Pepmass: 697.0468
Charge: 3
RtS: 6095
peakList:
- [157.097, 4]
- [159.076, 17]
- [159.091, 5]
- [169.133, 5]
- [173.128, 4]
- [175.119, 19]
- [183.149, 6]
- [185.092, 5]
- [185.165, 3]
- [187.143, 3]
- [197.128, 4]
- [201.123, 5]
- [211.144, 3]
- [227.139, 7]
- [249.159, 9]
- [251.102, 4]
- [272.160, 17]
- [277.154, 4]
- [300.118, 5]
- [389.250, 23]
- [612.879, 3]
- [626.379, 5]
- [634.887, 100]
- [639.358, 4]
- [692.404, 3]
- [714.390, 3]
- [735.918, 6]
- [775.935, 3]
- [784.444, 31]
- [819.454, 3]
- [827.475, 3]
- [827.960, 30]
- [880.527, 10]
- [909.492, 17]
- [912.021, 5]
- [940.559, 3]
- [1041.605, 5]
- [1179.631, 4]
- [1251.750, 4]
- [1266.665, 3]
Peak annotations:
175.119  y1+ +R
389.250  y3+ +TL
634.887  y11++
692.404  y12++ +D
735.918  y13++ +S
784.444  y14++ +P
827.960  y15++ +S
909.492  y16++ +Y
159.076  b2+ +SA
272.160  b3+ +L
714.390  y6-NH3+
827.475  y7-NH3+
940.559  y8-NH3+
1041.605  y9-NH3+
1251.750  y11-NH3+
626.379  y11-NH3++
775.935  y14-NH3++
819.454  y15-NH3++
157.097  int(SP-CO)
183.149  int(PL-CO)
185.092  int(SP)
211.144  int(PL)
249.159  int(LY-CO)
251.102  int(YS)
277.154  int(LY)
300.118  int(PSD)
Candidate: SALYSPSDPLTLLRADTLR (very high, 99%)
Mass error: -1.4 ppm; Backbone bonds with an ion: 9 of 18; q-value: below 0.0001; Protein match: Sulfhydryl oxidase (QSOX1, A0A9L0RP87); Protein's organism: Equus caballus; Measured neutral mass: 2088.119 Da

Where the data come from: The sample comes from Equus caballus. Digestion protease: trypsin. Fragmentation by HCD.